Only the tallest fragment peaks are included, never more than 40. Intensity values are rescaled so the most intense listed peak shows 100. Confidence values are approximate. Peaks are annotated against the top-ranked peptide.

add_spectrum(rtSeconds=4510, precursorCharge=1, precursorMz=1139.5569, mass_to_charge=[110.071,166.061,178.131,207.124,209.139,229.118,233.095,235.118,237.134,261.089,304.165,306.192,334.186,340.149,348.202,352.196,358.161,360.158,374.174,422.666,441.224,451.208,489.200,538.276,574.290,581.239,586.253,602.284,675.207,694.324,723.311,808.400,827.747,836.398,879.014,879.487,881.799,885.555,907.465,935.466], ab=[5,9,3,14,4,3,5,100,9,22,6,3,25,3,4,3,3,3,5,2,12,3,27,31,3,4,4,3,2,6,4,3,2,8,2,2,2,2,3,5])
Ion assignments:
immonium H	110.071
a2	233.095
b2	261.089
y2	304.165
PHV internal	334.186
EID-H2O internal	340.149
IPH internal	348.202
EID internal	358.161
b3	374.174
y3	441.224
b4	489.200
y4	538.276
a5	574.290
b5	602.284
a7	808.400
b7	836.398
a8	907.465
b8	935.466
Best candidate: MEIDIPHVW
ID confidence: very strong
Lower-ranked matches: none
PTMs: none
Calculated mass: 1138.5481 Da
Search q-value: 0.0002
From protein: Eukaryotic translation initiation factor 4 gamma 1 (EIF4G1, Q04637)
Position in protein: 1329-1337
Organism: Homo sapiens

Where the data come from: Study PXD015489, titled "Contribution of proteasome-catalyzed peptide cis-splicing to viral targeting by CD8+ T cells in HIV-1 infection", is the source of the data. This one is from Homo sapiens. Conditions of this sample: strain: C8166; material: T cell line cells; treatment: uninfected; extract: HLA class I-bound peptides (W6/32 immunoprecipitation). These peptides were analyzed without prior protease digestion. MS instrument: Orbitrap Fusion Lumos.